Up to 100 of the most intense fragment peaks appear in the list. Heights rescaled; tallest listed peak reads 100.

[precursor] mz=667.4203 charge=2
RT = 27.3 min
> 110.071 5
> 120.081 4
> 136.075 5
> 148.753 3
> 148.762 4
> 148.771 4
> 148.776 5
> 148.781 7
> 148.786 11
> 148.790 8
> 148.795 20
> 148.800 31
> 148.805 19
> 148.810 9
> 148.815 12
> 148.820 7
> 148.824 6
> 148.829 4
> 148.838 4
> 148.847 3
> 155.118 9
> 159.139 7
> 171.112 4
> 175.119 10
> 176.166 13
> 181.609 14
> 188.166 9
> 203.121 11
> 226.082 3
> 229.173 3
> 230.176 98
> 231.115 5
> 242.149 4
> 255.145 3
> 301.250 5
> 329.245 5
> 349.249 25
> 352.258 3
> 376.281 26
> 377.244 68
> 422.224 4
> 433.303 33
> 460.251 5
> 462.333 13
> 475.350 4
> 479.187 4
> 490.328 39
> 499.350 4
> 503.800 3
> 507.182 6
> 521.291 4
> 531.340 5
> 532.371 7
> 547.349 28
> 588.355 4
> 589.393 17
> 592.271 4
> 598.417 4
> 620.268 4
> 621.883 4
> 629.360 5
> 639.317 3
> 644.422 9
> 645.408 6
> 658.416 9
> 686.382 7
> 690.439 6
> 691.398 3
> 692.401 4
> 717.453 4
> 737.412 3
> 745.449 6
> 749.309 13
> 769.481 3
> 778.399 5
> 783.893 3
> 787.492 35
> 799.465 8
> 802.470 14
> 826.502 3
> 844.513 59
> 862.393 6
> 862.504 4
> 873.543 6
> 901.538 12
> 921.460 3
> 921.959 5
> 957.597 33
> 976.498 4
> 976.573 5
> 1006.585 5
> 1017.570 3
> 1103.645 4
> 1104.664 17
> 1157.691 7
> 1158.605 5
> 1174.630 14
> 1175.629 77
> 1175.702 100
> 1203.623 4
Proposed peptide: (tmt)-FLGPTGVGK(tmt) (prob. 0.99)
Elemental formula: C57[13C]8H106N12[15N]2O15
Calculated mass: 1332.8171 Da
Share of listed intensity explained: 37%
Bond coverage: 8 of 8
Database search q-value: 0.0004
Source protein: Chaperone protein ClpB (clpB, P63285)
Taxon: Escherichia coli
Measured neutral mass: 1332.826 Da
Order not fixed by the main ion series: none
Explained peaks:
* 376.281 = y1 +K(tmt)
* 433.303 = y2 +G
* 532.371 = y3 +V
* 589.393 = y4 +G
* 690.439 = y5 +T
* 787.492 = y6 +P
* 844.513 = y7 +G
* 957.597 = y8 +L
* 377.244 = b1 +(tmt)-F
* 490.328 = b2 +L
* 547.349 = b3 +G
* 745.449 = b5 +PT
* 802.470 = b6 +G
* 901.538 = b7 +V
* 769.481 = y6-H2O
* 826.502 = y7-H2O
* 349.249 = a1
* 462.333 = a2
* 717.453 = a5
* 873.543 = a7
* 658.416 = precursor-H2O 2+
* 120.081 = Imm-F

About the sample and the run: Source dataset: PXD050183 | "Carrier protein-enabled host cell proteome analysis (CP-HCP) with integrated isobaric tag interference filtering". The sample comes from Escherichia coli. Sample details: strain: DH5-alpha; material: cell lysate digest; medium: LB broth. Digest: trypsin. Peptides were fragmented with HCD and the spectra were recorded on Orbitrap Fusion.